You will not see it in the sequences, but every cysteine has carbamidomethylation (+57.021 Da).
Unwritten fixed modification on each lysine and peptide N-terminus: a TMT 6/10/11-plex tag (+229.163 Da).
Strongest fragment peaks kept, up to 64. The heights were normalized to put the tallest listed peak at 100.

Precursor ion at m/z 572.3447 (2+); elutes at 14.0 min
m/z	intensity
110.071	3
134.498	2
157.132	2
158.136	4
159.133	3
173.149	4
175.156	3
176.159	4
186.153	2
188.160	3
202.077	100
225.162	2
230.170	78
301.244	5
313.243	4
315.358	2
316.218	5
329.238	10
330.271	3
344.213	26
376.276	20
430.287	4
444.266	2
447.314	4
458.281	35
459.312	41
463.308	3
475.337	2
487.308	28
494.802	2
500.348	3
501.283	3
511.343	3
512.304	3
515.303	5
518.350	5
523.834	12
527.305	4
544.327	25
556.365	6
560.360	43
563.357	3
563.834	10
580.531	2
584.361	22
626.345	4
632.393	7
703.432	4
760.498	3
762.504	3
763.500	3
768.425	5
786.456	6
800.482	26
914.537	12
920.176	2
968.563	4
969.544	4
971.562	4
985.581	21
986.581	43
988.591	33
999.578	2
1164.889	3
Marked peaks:
y1 +K: 376.276
y2 +A: 447.314
y3 +A: 518.350
y4 +N: 632.393
y5 +A: 703.432
y6 +P: 800.482
b1 +N: 344.213
b3 +PA: 512.304
b4 +N: 626.345
b6 +AA: 768.425
y2-NH3: 430.287
a1: 316.218
prec-NH3(2+): 563.834
cleaved tag: 230.170
Possible identities:
  NPANAAK (fairly confident)
Molecular formula: C44[13C]8H88N12[15N]2O14
Calculated monoisotopic mass: 1142.6814 Da
Matched intensity: 27%
Cleavage: one end was not made by the enzyme

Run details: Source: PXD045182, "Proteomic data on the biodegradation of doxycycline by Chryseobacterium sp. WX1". Biological source: Chryseobacterium sp. P567. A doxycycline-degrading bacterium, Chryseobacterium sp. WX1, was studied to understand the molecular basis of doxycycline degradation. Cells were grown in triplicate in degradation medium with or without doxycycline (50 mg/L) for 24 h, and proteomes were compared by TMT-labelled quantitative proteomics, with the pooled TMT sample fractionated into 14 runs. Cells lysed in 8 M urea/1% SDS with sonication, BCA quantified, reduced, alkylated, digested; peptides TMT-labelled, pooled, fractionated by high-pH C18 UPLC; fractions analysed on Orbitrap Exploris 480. Conditions of this sample: strain: WX1; material: cells; time: 24 h; medium: doxycycline degradation medium. The enzyme used for digestion was trypsin. Fragmentation was carried out by HCD, with Orbitrap Exploris 480 as the instrument.